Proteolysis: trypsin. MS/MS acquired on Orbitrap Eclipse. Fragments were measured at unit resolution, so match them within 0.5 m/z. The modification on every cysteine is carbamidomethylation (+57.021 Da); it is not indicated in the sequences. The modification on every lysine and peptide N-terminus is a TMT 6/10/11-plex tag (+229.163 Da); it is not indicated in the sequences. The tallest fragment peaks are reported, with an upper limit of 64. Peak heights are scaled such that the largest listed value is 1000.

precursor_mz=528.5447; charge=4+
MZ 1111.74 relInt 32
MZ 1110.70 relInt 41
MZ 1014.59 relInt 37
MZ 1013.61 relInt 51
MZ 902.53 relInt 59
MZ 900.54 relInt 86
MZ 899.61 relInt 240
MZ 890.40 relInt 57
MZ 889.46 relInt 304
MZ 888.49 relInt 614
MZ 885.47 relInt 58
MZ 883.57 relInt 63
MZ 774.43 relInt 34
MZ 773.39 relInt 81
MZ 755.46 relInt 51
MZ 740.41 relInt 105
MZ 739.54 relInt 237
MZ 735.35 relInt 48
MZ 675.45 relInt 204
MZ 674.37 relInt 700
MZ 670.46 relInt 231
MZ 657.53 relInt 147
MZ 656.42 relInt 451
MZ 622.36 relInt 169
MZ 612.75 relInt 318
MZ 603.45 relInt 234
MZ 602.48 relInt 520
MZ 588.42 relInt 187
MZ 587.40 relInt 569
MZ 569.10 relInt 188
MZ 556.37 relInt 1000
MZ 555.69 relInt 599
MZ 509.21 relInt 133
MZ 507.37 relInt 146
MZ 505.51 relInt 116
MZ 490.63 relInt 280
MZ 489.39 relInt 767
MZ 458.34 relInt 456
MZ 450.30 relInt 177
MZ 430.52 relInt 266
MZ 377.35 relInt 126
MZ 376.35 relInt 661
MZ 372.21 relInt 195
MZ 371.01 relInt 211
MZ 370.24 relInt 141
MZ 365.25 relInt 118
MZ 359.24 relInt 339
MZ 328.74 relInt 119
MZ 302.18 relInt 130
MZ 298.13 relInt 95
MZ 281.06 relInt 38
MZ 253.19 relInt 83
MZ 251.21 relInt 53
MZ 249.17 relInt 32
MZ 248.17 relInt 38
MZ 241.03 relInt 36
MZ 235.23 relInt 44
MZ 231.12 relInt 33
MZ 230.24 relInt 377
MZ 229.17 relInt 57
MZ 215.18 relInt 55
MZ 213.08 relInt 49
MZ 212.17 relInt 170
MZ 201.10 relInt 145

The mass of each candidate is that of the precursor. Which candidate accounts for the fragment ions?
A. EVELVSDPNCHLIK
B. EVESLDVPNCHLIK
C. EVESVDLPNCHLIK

C: EVESVDLPNCHLIK. The matched b and y ions number 19 for A, 20 for B and 22 for C.

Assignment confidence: 0.99
Annotated peaks: {"359.24": "b1+", "376.35": "y1+", "377.35": "y1+ 13C", "450.30": "y5++", "458.34": "b2+", "489.39": "y2+", "507.37": "y6++", "509.21": "y11+++", "555.69": "y7++", "587.40": "b3+", "588.42": "b3+ 13C", "602.48": "y3+", "603.45": "y3+ 13C", "612.75": "y8++", "656.42": "b4-H2O+", "657.53": "b4-H2O+ 13C", "674.37": "b4+", "675.45": "b4+ 13C", "739.54": "y4+", "740.41": "y4+ 13C", "773.39": "b5+", "774.43": "b5+ 13C", "888.49": "b6+", "889.46": "b6+ 13C", "899.61": "y5+", "900.54": "y5+ 13C", "1013.61": "y6+", "1014.59": "y6+ 13C", "1110.70": "y7+", "1111.74": "y7+ 13C"}